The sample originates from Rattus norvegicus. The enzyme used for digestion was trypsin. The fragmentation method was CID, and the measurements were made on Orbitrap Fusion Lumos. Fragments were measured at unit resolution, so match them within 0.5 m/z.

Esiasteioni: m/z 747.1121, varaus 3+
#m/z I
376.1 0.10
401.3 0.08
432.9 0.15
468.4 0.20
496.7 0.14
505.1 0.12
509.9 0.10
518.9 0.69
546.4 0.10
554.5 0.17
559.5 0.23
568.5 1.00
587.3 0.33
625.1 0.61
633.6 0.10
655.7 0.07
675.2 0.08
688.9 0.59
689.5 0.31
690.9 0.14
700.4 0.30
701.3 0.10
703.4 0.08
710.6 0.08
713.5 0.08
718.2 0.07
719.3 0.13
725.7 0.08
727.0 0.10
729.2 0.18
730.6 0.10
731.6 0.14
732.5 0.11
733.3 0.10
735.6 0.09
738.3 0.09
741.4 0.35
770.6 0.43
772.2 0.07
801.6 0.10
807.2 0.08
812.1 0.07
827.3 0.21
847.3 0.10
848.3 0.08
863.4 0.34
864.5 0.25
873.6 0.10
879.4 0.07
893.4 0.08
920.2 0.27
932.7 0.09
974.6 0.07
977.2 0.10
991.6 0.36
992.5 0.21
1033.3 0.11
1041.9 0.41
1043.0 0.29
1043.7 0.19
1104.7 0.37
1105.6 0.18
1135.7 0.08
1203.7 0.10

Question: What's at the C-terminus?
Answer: Residue: arginine (R).

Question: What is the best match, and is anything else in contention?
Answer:
1) (tmt)-K(tmt)YNATVIQYIGELLR, 0.99

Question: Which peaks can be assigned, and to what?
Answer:
568.5,b6++
518.9,b5++
625.1,b7++
688.9,b8++ or y12++
770.6,b9++
1104.7,y9
991.6,y8
741.4,precursor-H2O+++
863.4,y7
587.3,y5
700.4,y6
920.2,b12++
992.5,y8 iso1
827.3,y14++ or b10++
468.4,b4++
1105.6,y9 iso1
1033.3,b14++
701.3,y6 iso1
1203.7,y10
401.3,y3
1135.7,b6
974.6,y8-NH3

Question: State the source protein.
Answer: Long-chain fatty acid transport protein 2 (Slc27a2, P97524), residues 303 to 317; it is shared, with other genes numbering 1.

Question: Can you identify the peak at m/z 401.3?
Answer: m/z 401.3 represents y3, namely the last 3 residues (LLR), charge 1+.

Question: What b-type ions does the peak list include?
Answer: b4, b5, b6, b7, b9, b12 and b14.